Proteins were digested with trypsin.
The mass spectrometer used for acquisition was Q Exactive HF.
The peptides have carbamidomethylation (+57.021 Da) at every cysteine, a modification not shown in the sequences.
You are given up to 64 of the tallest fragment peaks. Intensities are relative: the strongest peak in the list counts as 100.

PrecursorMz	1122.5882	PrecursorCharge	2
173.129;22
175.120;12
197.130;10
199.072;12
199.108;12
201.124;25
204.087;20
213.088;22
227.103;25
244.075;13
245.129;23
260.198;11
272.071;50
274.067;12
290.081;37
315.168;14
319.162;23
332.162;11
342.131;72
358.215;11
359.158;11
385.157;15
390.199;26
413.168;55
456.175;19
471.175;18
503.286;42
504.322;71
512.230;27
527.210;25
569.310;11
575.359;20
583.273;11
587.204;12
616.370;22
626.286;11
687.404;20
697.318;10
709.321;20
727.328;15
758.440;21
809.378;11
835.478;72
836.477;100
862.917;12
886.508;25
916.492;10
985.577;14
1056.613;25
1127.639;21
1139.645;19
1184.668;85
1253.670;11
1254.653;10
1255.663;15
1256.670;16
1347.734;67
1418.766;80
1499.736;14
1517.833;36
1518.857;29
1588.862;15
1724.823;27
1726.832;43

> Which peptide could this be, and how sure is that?
SINPDEAVAYGAAVQAAILAGDK, 0.99

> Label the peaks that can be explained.
a2+ at 173.13, b2+ at 201.12, b3+ at 315.17, y3+ at 319.16, PDE internal at 342.13, y4+ at 390.20, PDEA internal at 413.17, NPDE internal at 456.18, y5+ at 503.29, PDEAVA internal at 583.27, y6+ at 616.37, y7+ at 687.40, b7-H2O+ at 709.32, b7+ at 727.33, y8+ at 758.44, b8-NH3+ at 809.38, y9+ at 886.51, y10+ at 985.58, y11+ at 1056.61, y12+ at 1127.64, y13+ at 1184.67, y14+ at 1347.73, y15+ at 1418.77, y16+ at 1517.83, y17+ at 1588.86

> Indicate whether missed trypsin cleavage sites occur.
Zero.

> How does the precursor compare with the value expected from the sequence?
Error in ppm: +8.2 (calculated m/z 1122.5790).

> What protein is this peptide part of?
Heat shock 70 kDa protein cognate 4 (Q6WAW3, Locusta migratoria), residues 364 to 386; it is shared, with other genes numbering 1.

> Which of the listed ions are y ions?
y3, y4, y5, y6, y7, y8, y9, y10, y11, y12, y13, y14, y15, y16 and y17.